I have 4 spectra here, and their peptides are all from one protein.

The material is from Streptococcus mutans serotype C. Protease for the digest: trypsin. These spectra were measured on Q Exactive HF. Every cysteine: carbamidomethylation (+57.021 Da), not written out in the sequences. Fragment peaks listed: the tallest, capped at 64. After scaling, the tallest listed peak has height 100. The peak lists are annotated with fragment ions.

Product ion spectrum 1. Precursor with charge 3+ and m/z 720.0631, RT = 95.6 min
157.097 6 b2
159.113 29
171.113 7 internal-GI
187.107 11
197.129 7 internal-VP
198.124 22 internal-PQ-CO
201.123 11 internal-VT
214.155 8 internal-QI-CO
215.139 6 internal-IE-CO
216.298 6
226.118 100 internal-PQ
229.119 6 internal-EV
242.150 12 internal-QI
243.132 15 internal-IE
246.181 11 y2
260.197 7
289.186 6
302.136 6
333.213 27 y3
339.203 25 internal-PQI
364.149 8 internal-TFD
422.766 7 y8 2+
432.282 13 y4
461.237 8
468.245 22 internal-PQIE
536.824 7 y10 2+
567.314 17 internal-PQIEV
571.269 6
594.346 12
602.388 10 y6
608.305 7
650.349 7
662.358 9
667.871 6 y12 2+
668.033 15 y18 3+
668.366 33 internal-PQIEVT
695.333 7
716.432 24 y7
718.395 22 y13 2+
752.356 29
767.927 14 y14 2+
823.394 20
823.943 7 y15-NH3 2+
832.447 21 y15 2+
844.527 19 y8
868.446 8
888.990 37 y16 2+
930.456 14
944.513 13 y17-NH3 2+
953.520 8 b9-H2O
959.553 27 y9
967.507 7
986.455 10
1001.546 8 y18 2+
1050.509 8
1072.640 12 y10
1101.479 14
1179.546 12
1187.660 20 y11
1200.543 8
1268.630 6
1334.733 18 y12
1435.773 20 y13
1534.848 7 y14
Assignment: GVPQIEVTFDIDKNGIVSVK
Confidence: secure
Another precursor seems to contribute: SVDSSIQIQVDYAGSFGDAAK (3+, m/z 720.01): b2 187.107, y3 289.186, b3 302.136, y5 461.237, y6 608.305, y7 695.333, y8 752.356, y9 823.394, y10 986.455, y11 1101.479

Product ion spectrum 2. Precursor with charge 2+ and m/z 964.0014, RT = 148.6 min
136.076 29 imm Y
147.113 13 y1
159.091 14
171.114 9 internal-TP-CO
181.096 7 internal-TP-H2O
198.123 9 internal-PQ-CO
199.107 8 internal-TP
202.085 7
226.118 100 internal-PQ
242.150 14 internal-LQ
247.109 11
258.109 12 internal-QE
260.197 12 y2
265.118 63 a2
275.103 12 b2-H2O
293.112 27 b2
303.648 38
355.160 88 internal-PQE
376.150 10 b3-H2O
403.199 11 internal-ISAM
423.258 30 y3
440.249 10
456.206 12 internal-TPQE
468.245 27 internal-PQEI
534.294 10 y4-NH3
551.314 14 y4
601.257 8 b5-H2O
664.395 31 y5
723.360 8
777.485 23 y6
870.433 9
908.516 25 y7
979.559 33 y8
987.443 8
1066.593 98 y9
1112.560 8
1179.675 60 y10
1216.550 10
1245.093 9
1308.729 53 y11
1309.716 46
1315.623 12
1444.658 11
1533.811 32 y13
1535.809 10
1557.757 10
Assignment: EYTPQEISAMILQYLK
Confidence: secure

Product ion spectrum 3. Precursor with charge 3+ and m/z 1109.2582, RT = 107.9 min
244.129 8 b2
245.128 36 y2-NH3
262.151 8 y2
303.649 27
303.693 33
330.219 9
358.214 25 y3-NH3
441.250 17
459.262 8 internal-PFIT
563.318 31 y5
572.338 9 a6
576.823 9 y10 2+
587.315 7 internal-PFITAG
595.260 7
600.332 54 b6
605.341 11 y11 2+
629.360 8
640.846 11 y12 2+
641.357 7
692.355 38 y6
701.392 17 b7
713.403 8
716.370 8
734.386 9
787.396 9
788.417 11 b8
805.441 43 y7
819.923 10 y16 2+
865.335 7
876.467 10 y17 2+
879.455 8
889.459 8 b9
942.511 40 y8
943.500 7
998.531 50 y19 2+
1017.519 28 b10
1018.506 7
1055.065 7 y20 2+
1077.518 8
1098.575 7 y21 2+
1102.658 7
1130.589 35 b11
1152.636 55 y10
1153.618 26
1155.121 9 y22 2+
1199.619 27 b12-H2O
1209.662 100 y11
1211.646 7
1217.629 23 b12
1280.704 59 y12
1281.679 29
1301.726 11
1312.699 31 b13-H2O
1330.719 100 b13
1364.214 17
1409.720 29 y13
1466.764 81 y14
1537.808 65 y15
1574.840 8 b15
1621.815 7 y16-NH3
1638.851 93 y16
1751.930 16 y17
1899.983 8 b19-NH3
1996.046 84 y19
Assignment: KDLSGVTSTQISLPFITAGEAGPLHLETSLSR
Confidence: secure

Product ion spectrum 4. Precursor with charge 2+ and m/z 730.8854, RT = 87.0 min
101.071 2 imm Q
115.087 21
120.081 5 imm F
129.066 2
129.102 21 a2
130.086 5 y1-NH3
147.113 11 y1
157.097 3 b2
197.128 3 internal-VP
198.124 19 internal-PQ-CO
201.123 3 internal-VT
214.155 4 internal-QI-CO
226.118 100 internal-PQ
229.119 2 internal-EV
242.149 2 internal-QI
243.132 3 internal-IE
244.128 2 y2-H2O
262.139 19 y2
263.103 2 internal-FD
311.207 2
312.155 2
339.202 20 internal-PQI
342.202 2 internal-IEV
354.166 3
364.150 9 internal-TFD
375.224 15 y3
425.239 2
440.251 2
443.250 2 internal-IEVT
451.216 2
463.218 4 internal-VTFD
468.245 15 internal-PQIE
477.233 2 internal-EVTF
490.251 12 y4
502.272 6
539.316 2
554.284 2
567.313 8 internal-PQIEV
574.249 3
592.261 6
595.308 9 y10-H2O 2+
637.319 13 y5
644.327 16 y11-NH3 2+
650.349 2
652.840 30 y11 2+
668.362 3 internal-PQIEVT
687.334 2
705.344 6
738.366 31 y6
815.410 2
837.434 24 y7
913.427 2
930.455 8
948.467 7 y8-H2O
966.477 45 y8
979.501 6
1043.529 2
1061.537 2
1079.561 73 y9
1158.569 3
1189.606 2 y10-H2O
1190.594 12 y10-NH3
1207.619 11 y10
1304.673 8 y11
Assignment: GVPQIEVTFDIDK
Confidence: secure

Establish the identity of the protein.
Chaperone protein DnaK (dnaK, O06942).

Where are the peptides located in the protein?
EYTPQEISAMILQYLK (83-98), KDLSGVTSTQISLPFITAGEAGPLHLETSLSR (241-272), GVPQIEVTFDIDK (438-450), GVPQIEVTFDIDKNGIVSVK (438-457).

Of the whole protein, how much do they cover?
Together they cover 68 out of 612 residues (11%).